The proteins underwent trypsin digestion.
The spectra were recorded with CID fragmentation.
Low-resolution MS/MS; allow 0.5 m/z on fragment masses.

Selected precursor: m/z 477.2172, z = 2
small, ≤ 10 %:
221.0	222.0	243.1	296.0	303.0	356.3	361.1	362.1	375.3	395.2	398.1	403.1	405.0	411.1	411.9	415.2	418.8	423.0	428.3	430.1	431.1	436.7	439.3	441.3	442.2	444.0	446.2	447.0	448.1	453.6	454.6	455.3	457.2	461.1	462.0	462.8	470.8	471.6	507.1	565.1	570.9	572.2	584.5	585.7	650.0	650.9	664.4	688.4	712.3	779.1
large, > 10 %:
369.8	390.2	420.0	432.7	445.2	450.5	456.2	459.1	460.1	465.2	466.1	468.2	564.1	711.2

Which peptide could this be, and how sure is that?
- GGQFGGM(+15.99)QR 99%

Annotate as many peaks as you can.
303.0: y2
507.1: y4
564.1: y5
711.2: y6
420.0: y7++
243.1: b3
390.2: b4
447.0: b5
779.1: b8
430.1: b5-NH3
468.2: precursor-H2O++
448.1: b5 isotope
565.1: y5 isotope
712.3: y6 isotope

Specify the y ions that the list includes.
y2, y4, y5, y6 and y7.

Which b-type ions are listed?
b3, b4, b5 and b8.

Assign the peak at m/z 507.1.
That peak, m/z 507.1, is y4: the last 4 residues (GMQR), charge 1+.

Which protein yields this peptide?
Neuropeptide-Like Protein (nlp-26, Q9XWN4, Caenorhabditis elegans), residues 31 to 39.